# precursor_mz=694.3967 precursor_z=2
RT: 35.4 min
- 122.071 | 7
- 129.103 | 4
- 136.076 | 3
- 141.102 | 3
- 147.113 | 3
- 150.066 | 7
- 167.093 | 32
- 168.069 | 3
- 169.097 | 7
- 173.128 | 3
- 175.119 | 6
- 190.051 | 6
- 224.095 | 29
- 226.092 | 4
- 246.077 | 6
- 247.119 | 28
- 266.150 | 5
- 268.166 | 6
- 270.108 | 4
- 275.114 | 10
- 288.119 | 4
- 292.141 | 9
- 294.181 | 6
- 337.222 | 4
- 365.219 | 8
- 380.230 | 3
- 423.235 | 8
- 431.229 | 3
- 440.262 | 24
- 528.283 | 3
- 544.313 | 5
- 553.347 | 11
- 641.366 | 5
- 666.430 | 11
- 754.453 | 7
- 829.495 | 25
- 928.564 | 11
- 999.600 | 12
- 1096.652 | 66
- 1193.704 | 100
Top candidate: [+57.0215]-HPPAVYLLPPAR
Match probability: 0.80
Other candidates: H[+57.0215]PPAVYLLPPAR - 0.10
The doubt is over which residue is modified.
Marked peaks for the leading candidate: y1 at 175.12, y4 at 440.26, y5 at 553.35, y6 at 666.43, y7 at 829.50, y8 at 928.56, y9 at 999.60, y10 at 1096.65, y11 at 1193.70, b2 at 292.14, y4-NH3 at 423.24, a1 at 167.09, int. PA-CO at 141.10, int. PA at 169.10, int. PPA at 266.15, int. PAV at 268.17, int. PPAV at 365.22, int. PAVY at 431.23, int. PPAVY at 528.28, int. PAVYL at 544.31, int. PPAVYL at 641.37, Y immonium at 136.08

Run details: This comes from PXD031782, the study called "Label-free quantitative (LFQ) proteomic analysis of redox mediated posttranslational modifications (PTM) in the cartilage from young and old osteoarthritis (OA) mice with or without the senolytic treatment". Derived from Mus musculus. Conditions of this sample: strain: C57BL/6; material: knee joint cartilage; health: osteoarthritis (anterior cruciate ligament transection). Proteolysis was carried out with trypsin. For these measurements the instrument was Q Exactive HF.